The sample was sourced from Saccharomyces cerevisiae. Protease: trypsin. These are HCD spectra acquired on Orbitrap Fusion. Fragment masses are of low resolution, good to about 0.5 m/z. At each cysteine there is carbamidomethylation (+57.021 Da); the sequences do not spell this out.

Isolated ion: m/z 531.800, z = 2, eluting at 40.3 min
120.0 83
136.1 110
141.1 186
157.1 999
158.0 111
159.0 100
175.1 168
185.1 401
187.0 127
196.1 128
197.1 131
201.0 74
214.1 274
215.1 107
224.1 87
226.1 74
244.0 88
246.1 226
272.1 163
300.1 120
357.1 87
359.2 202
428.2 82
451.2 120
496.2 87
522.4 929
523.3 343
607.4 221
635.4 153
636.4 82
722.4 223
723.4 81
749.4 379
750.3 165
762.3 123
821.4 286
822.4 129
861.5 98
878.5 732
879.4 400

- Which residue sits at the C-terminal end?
  Arginine, R.

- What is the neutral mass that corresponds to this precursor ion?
  1061.585 Da, obtained as 2 × (m/z − 1.00728).

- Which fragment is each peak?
  157.1 a2+ | 522.4 y4+ | 878.5 y7+ | 185.1 b2+ | 879.4 y7+ iso1 | 749.4 y6+ | 246.1 y2+ | 359.2 y3+ | 175.1 y1+ | 750.3 y6+ iso1 | 635.4 y5+ | 136.1 immonium Y | 861.5 y7-NH3+ | 496.2 y8++ | 636.4 y5+ iso1 | 428.2 b4+

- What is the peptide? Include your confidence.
  AIENIYIAR
Estimated confidence: almost certain, 99%
Alternative assignments: none